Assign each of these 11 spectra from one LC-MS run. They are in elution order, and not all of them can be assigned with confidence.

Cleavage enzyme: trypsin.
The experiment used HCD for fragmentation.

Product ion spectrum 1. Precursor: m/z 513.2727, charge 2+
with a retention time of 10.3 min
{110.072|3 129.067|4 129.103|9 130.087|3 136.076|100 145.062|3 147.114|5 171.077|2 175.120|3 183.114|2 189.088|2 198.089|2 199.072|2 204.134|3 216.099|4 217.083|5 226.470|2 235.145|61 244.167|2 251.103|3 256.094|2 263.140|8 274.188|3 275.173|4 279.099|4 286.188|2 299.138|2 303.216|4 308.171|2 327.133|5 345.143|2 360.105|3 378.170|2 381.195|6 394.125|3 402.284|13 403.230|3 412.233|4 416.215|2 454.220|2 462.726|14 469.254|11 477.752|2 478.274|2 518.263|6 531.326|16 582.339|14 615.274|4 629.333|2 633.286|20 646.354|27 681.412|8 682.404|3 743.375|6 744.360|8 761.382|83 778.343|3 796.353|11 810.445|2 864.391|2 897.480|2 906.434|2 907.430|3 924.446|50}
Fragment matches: 147.11 [y1 +K] | 204.13 [y2 +G] | 275.17 [y3 +A] | 412.23 [y4 +H] | 469.25 [y5 +G] | 582.34 [y6 +L] | 681.41 [y7 +V] | 810.45 [y8 +E] | 897.48 [y9 +S] | 477.75 [y10 2+ +G] | 129.07 [b2 +AG] | 216.10 [b3 +S] | 345.14 [b4 +E] | 129.10 [y1-H2O] | 130.09 [y1-NH3] | 198.09 [b3-H2O] | 327.13 [b4-H2O] | 110.07 [Imm-H]
Plausible peptides:
1) AGSEVLGHAGK | strong, 90%
Share of listed intensity explained: 15%
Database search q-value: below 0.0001
Precursor neutral mass: 1024.531 Da
Order not shown by the fragments: none
Further peaks fit a co-eluting peptide: VYDDEVRK (2+), giving 263.14 [b2] | 303.22 [y2] | 378.17 [b3] | 402.28 [y3] | 531.33 [y4] | 646.35 [y5] | 761.38 [y6] | 924.45 [y7]

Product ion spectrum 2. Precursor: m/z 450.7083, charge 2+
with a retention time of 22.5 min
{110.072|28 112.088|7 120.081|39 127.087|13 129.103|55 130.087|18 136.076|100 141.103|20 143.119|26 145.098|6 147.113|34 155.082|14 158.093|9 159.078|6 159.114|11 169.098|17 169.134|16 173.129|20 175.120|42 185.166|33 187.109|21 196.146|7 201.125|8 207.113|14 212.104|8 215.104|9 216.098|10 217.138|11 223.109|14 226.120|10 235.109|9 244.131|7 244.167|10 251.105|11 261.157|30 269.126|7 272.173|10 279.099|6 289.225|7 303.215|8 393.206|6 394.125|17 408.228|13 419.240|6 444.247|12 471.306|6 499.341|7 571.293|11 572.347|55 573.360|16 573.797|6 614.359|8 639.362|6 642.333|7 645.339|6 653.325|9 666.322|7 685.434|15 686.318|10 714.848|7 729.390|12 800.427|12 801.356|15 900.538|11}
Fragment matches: 147.11 [y1 +K] | 261.16 [y2 +N] | 408.23 [y3 +F] | 571.29 [y4 +Y] | 686.32 [y5 +D] | 215.10 [b2 +VD] | 129.10 [y1-H2O] | 130.09 [y1-NH3] | 244.13 [y2-NH3] | 187.11 [a2] | 394.13 [internal DDY] | 120.08 [Imm-F] | 136.08 [Imm-Y]
Plausible peptides:
1) VDDYFNK | very strong, 99%
Share of listed intensity explained: 36%
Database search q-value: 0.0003
Precursor neutral mass: 899.402 Da
Order not shown by the fragments: V1-D2

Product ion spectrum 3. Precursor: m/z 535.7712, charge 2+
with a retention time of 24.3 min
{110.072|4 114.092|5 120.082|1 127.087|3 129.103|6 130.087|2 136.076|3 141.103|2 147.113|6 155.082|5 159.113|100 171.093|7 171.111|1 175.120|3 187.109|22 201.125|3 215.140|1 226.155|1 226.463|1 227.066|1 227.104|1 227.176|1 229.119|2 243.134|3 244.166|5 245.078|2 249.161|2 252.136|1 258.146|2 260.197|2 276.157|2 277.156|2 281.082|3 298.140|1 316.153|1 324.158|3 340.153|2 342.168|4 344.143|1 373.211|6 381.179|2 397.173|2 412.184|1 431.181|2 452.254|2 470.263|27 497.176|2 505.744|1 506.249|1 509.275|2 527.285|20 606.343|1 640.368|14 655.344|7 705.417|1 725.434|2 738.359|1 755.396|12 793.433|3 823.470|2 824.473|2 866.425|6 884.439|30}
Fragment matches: 147.11 [y1 +K] | 276.16 [y2 +E] | 373.21 [y3 +P] | 470.26 [y4 +P] | 527.29 [y5 +G] | 640.37 [y6 +L] | 755.40 [y7 +D] | 884.44 [y8 +E] | 187.11 [b2 +SV] | 316.15 [b3 +E] | 431.18 [b4 +D] | 129.10 [y1-H2O] | 130.09 [y1-NH3] | 258.15 [y2-H2O] | 452.25 [y4-H2O] | 509.28 [y5-H2O] | 866.43 [y8-H2O] | 298.14 [b3-H2O] | 159.11 [a2] | 127.09 [internal GP-CO] | 155.08 [internal GP] | 201.13 [internal VE-CO] | 227.07 [internal ED-H2O] | 227.10 [internal PE] | 229.12 [internal VE] | 245.08 [internal ED] | 252.14 [internal GPP] | 324.16 [internal PPE] | 381.18 [internal GPPE]
Plausible peptides:
1) SVEDLGPPEK | very strong, 99%
Share of listed intensity explained: 78%
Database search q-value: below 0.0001
Precursor neutral mass: 1069.528 Da
Order not shown by the fragments: S1-V2

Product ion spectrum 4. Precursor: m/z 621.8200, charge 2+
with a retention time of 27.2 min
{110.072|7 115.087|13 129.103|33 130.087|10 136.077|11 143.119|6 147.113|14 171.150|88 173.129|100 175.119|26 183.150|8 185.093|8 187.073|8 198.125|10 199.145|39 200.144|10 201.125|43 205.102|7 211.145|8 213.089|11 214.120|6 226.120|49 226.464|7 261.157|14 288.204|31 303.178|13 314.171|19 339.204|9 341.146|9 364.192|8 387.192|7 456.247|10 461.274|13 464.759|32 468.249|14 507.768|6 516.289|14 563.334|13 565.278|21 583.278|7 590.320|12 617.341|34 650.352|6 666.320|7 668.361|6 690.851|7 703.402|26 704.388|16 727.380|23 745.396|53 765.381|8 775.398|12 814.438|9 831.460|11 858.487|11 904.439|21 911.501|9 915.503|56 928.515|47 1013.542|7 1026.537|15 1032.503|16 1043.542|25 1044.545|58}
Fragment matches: 175.12 [y1 +R] | 288.20 [y2 +L] | 775.40 [y7] | 904.44 [y8 +E] | 1032.50 [y9 +Q] | 565.28 [y10 2+ +P] | 211.15 [b2 +LP] | 339.20 [b3 +Q] | 468.25 [b4 +E] | 183.15 [a2]
Plausible peptides:
1) LPQEATAEDLR | strong, 90%
Share of listed intensity explained: 13%
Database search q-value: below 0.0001
Precursor neutral mass: 1241.625 Da
Order not shown by the fragments: A5-D9

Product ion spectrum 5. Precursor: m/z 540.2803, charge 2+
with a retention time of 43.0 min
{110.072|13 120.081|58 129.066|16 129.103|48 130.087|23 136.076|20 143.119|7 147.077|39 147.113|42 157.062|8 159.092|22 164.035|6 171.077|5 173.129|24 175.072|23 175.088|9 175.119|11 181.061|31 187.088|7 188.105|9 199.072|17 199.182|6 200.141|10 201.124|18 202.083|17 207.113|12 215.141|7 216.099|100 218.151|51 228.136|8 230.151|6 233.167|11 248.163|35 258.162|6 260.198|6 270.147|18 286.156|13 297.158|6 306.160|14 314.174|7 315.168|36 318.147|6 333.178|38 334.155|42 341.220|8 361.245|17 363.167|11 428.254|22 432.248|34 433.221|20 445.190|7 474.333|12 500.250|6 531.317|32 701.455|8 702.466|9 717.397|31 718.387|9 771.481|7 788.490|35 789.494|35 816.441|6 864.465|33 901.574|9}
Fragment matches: 147.11 [y1 +K] | 218.15 [y2 +A] | 333.18 [y3 +D] | 432.25 [y4 +V] | 531.32 [y5 +V] | 717.40 [y6 +W] | 864.47 [y7 +F] | 216.10 [b2 +SQ] | 363.17 [b3 +F] | 129.10 [y1-H2O] | 130.09 [y1-NH3] | 200.14 [y2-H2O] | 201.12 [y2-NH3] | 315.17 [y3-H2O] | 199.07 [b2-NH3] | 188.11 [a2] | 258.16 [internal WV-CO] | 286.16 [internal WV] | 306.16 [internal FW-CO] | 314.17 [internal VVD] | 334.16 [internal FW] | 500.25 [internal WVVD] | 120.08 [Imm-F] | 159.09 [Imm-W]
Plausible peptides:
1) SQFWVVDAK | very strong, 99%
Share of listed intensity explained: 55%
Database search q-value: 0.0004
Precursor neutral mass: 1078.546 Da
Order not shown by the fragments: S1-Q2

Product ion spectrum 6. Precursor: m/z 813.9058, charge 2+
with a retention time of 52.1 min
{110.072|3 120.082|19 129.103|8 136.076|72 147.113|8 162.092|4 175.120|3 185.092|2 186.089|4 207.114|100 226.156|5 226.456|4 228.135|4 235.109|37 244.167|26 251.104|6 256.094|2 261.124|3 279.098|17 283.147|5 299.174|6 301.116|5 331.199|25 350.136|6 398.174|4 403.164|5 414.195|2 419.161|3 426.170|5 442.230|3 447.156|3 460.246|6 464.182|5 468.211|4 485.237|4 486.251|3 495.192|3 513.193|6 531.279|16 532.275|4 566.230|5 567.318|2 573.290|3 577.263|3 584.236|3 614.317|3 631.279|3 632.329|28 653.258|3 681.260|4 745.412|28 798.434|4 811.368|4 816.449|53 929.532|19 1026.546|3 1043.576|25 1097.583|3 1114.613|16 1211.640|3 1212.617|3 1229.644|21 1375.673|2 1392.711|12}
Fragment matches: 147.11 [y1 +K] | 244.17 [y2 +P] | 331.20 [y3 +S] | 460.25 [y4 +E] | 531.28 [y5 +A] | 632.33 [y6 +T] | 745.41 [y7 +L] | 816.45 [y8 +A] | 929.53 [y9 +L] | 1043.58 [y10 +N] | 1114.61 [y11 +A] | 1229.64 [y12 +D] | 1392.71 [y13 +Y] | 235.11 [b2 +SF] | 398.17 [b3 +Y] | 584.24 [b5 +DA] | 811.37 [b7 +NL] | 129.10 [y1-H2O] | 226.16 [y2-H2O] | 442.23 [y4-H2O] | 614.32 [y6-H2O] | 798.43 [y8-H2O] | 1026.55 [y10-NH3] | 1097.58 [y11-NH3] | 1211.64 [y12-H2O] | 1212.62 [y12-NH3] | 1375.67 [y13-NH3] | 495.19 [b4-H2O] | 566.23 [b5-H2O] | 681.26 [b6-NH3] | 207.11 [a2] | 185.09 [internal SP] | 186.09 [internal AN] | 228.14 [internal NL] | 251.10 [internal YD-CO] | 279.10 [internal YD] | 299.17 [internal ANL] | 301.12 [internal DAN] | 350.14 [internal YDA] | 426.17 [internal FYD] | 464.18 [internal YDAN] | 120.08 [Imm-F] | 136.08 [Imm-Y]
Plausible peptides:
1) SFYDANLALTAESPK | very strong, 99%
Share of listed intensity explained: 90%
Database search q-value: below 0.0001
Precursor neutral mass: 1625.797 Da
Order not shown by the fragments: S1-F2

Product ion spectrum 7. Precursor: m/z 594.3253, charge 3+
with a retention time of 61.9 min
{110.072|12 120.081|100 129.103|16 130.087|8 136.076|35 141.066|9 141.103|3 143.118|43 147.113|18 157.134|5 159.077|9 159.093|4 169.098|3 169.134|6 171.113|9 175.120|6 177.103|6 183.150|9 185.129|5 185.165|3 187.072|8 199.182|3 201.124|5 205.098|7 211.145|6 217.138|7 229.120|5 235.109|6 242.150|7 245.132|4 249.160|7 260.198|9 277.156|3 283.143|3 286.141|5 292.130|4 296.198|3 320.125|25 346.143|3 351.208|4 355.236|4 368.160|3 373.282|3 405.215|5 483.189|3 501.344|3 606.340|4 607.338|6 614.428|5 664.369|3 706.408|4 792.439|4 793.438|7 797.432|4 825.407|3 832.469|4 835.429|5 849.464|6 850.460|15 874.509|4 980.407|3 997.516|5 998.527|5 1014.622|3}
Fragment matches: 147.11 [y1 +K] | 260.20 [y2 +I] | 373.28 [y3 +L] | 501.34 [y4 +Q] | 614.43 [y5 +I] | 1014.62 [y9] | 171.11 [b2 +GI] | 129.10 [y1-H2O] | 130.09 [y1-NH3] | 143.12 [a2] | 355.24 [internal LIQ] | 110.07 [Imm-H]
Plausible peptides:
1) GIQMEHATDALIQLIK | strong, 90%
Share of listed intensity explained: 25%
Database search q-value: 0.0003
Precursor neutral mass: 1779.954 Da
Order not shown by the fragments: G1-I2, Q3-A7, T8-L11

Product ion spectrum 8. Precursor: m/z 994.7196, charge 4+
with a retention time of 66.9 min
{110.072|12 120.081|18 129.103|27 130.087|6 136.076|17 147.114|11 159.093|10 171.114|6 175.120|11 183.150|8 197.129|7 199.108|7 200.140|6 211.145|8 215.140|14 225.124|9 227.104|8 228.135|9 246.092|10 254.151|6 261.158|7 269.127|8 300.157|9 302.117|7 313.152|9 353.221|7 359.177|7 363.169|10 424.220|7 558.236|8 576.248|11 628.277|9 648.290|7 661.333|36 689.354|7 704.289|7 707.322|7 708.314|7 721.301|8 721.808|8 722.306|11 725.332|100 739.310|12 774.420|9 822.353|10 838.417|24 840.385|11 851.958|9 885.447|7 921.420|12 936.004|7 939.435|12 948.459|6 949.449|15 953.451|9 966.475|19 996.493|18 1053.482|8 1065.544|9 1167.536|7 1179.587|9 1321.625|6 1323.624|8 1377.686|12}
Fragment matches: 147.11 [y1 +K] | 261.16 [y2 +N] | 424.22 [y3 +Y] | 628.28 [y5 +GM(+15.99)] | 725.33 [y6 +P] | 363.17 [y6 2+] | 838.42 [y7 +L] | 966.48 [y8 +Q] | 1065.54 [y9 +V] | 1179.59 [y10 +N] | 1377.69 [y12 +PT] | 689.35 [y12 2+] | 246.09 [b3 +MGG] | 576.25 [b6 +TTQ] | 739.31 [b7 +Y] | 939.44 [b9 +TV] | 129.10 [y1-H2O] | 130.09 [y1-NH3] | 661.33 [y6-CH4SO] | 774.42 [y7-CH4SO] | 949.45 [y8-NH3] | 558.24 [b6-H2O] | 721.30 [b7-H2O] | 822.35 [b8-H2O] | 921.42 [b9-H2O] | 171.11 [internal PT-CO] | 183.15 [internal LP-CO] | 197.13 [internal TL-H2O] | 199.11 [internal PT] | 200.14 [internal NI-CO] | 211.15 [internal LP] | 215.14 [internal TL] | 228.14 [internal NI] | 300.16 [internal IAD] | 302.12 [internal PGM(+15.99)] | 313.15 [internal NPT] | 359.18 [internal LMN] | 136.08 [Imm-Y]
Plausible peptides:
1) MGGTTQYTVNNQM(+15.99)VNATLMNIADNPTNVQLPGM(+15.99)YNK | moderate, 75%
2) MGGTTQYTVNNQMVNATLM(+15.99)NIADNPTNVQLPGM(+15.99)YNK | very weak, 10%
Precursor neutral mass: 3974.849 Da

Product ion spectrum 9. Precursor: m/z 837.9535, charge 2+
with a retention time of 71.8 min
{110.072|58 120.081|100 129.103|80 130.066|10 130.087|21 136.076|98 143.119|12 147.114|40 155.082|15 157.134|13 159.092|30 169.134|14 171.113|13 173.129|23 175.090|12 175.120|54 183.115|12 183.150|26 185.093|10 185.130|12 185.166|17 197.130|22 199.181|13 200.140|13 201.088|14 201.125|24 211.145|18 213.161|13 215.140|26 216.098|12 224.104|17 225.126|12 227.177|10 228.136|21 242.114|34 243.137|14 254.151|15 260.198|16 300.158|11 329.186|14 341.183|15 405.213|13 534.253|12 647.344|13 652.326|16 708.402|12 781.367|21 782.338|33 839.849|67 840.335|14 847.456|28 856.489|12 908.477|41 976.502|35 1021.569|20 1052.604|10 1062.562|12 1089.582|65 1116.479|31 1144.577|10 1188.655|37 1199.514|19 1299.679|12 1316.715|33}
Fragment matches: 175.12 [y1 +R] | 405.21 [y3 +TE] | 534.25 [y4 +E] | 647.34 [y5 +L] | 847.46 [y7 +SL] | 976.50 [y8 +E] | 1089.58 [y9 +L] | 1188.66 [y10 +V] | 1316.72 [y11 +Q] | 708.40 [y12 2+ +V] | 1299.68 [y11-NH3] | 242.11 [b3-H2O] | 341.18 [b4-H2O] | 329.19 [internal TVQ]
Plausible peptides:
1) ASTVQVLESLLETER | strong, 90%
Share of listed intensity explained: 24%
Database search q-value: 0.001
Precursor neutral mass: 1673.892 Da
Order not shown by the fragments: A1-T3, S9-L10, T13-E14
Further peaks fit a co-eluting peptide: MVHNGIEYGDMQLIAEAYDVLK (3+), giving 147.11 [y1] | 260.20 [y2] | 652.33 [b6] | 781.37 [b7] | 908.48 [y8] | 1021.57 [y9] | 1116.48 [b10]

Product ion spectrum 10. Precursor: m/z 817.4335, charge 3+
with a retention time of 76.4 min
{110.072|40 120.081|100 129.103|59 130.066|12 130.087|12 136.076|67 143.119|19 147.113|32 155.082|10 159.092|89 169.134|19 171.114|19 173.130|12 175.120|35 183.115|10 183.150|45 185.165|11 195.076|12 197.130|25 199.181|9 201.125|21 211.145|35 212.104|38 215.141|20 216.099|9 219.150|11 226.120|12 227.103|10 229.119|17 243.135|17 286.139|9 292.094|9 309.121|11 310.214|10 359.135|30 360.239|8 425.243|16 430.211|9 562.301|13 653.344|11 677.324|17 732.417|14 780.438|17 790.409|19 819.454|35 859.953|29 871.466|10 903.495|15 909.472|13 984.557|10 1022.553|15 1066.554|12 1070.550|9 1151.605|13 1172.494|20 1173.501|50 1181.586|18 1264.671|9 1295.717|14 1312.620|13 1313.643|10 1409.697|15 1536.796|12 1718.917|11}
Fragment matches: 147.11 [y1 +K] | 360.24 [y3 +GR] | 562.30 [y5 +SD] | 677.32 [y6 +D] | 790.41 [y7 +I] | 903.50 [y8 +L] | 1066.55 [y9 +Y] | 1181.59 [y10 +D] | 1409.70 [y12 +DI] | 1718.92 [y15 +PLV] | 859.95 [y15 2+] | 212.10 [b2 +NP] | 129.10 [y1-H2O] | 130.09 [y1-NH3] | 195.08 [b2-NH3] | 309.12 [b3-NH3] | 310.21 [internal VPI] | 425.24 [internal PLVD] | 136.08 [Imm-Y]
Plausible peptides:
1) NPNPVPIPLVDIDYLIDSDGRK | very strong, 99%
Share of listed intensity explained: 31%
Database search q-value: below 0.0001
Precursor neutral mass: 2449.279 Da
Order not shown by the fragments: N1-P2, N3-I7, P8-V10, D11-I12, S18-D19, G20-R21

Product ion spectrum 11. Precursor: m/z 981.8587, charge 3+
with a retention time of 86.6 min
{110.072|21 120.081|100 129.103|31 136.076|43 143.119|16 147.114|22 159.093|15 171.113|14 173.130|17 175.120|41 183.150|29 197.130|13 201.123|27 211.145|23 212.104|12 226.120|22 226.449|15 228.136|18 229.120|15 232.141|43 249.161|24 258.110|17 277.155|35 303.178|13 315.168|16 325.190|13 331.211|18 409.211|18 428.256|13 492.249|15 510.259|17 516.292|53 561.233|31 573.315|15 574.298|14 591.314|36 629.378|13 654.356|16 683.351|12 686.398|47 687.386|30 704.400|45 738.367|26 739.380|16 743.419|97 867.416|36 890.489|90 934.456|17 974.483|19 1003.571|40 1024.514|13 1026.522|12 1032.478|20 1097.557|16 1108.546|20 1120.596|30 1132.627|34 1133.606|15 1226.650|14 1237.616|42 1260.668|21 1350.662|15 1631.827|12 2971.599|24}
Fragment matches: 175.12 [y1 +R] | 232.14 [y2 +G] | 331.21 [y3 +V] | 516.29 [y5 +GQ] | 629.38 [y6 +I] | 686.40 [y7 +G] | 743.42 [y8 +G] | 890.49 [y9 +F] | 1003.57 [y10 +L] | 1132.63 [y11 +E] | 1260.67 [y12 +Q] | 687.39 [y13 2+ +L] | 1631.83 [y15 +EE] | 1120.60 [y21 2+] | 277.16 [b2 +IY] | 591.31 [b5 +ISN] | 704.40 [b6 +L] | 574.30 [b5-NH3] | 249.16 [a2] | 143.12 [internal GI-CO] | 171.11 [internal GI] | 173.13 [internal IS-CO] | 183.15 [internal LP-CO] | 201.12 [internal IS] | 211.15 [internal LP] | 228.14 [internal NL] | 229.12 [internal VE] | 258.11 [internal QE] | 315.17 [internal ISN] | 325.19 [internal NLP] | 409.21 [internal PPDV] | 428.26 [internal ISNL] | 510.26 [internal PPDVT] | 120.08 [Imm-F] | 136.08 [Imm-Y]
Plausible peptides:
1) IYISNLPPDVTVEELQELFGGIGQVGR | strong, 90%
Share of listed intensity explained: 67%
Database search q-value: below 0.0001
Precursor neutral mass: 2942.554 Da
Order not shown by the fragments: I1-Y2, I3-N5, P7-V12, G23-Q24